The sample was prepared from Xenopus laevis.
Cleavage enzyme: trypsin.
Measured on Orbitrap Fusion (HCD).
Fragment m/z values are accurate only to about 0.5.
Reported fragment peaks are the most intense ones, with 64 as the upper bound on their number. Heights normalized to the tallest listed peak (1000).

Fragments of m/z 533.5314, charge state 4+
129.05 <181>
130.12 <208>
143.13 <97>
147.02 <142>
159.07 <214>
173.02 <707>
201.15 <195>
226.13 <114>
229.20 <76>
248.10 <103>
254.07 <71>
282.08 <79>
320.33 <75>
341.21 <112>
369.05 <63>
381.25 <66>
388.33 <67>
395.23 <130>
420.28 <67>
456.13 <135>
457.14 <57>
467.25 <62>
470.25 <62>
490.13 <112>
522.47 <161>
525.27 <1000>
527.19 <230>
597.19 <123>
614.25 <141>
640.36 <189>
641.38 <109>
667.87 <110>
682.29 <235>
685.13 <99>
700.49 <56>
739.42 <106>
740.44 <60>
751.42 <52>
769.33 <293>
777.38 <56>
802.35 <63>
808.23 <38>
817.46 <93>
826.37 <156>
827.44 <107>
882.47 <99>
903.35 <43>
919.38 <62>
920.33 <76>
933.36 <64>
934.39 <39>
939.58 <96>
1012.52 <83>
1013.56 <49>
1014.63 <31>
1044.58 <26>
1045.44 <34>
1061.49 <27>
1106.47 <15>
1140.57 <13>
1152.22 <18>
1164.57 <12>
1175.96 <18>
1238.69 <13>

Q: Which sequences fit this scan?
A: SLAANPKDPPQWSVLAGHSR, probability 0.99

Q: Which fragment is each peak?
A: 456.13 y4, 527.19 y5, 640.36 y6, 739.42 y7, 826.37 y8, 1012.52 y9, 1140.57 y10, 667.87 y12^2, 597.19 y16^3, 201.15 b2, 682.29 b7, 254.07 b3-H2O, 173.02 a2, 769.33 a8, 159.07 imm. W, 740.44 y7 M+1

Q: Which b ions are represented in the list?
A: b2 and b7.

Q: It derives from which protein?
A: Talin-1 (XELAEV_18004235mg, A0A974GZT7), residues 1690 to 1709 (shared; other genes: 3).